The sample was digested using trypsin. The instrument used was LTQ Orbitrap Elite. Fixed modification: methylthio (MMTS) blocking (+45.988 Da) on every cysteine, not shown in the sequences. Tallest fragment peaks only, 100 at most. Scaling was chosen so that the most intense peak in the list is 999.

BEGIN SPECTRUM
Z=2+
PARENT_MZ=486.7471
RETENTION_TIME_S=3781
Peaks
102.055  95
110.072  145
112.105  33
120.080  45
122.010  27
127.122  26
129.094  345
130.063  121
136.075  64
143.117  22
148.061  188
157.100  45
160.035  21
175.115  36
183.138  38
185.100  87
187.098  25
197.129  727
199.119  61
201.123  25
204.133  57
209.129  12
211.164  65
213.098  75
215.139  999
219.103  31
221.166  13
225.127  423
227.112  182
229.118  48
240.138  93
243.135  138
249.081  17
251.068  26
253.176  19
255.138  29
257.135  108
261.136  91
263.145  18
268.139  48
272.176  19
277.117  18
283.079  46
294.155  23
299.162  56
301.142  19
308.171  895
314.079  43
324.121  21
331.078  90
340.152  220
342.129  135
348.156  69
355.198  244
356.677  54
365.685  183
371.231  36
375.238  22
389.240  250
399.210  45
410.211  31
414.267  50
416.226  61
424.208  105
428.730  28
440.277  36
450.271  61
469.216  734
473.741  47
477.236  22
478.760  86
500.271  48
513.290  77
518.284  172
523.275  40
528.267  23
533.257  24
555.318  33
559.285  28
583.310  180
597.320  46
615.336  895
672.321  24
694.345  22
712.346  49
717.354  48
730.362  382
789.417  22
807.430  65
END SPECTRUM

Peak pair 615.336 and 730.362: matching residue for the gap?
The match is aspartate (D): gap 115.026, residue mass 115.027.

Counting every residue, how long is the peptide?
8 residues in total.

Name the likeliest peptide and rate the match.
EIDPEKLE
Confidence: high

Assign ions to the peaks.
215.139 = a2, 308.171 = y5(2+), 615.336 = y5, 730.362 = y6, 389.240 = y3, 355.198 = internal PEK, 340.152 = b3-H2O, 148.061 = y1, 365.685 = y6(2+), 518.284 = y4, 243.135 = b2, 342.129 = internal DPE, 102.055 = a1, 807.430 = b7-H2O, 299.162 = y5-H2O(2+), 356.677 = b6(2+), 712.346 = b6, 229.118 = internal ID, 500.271 = y4-H2O, 597.320 = y5-H2O, 371.231 = y3-H2O, 201.123 = internal ID-CO, 694.345 = b6-H2O, 324.121 = internal DPE-H2O

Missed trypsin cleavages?
Yes, 1; the enzyme did not cut after K6.

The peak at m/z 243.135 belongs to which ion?
m/z 243.135 is b2: the first 2 residues (EI), charge 1+.

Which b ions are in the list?
b2 and b6.

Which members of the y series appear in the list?
y1, y3, y4, y5 and y6.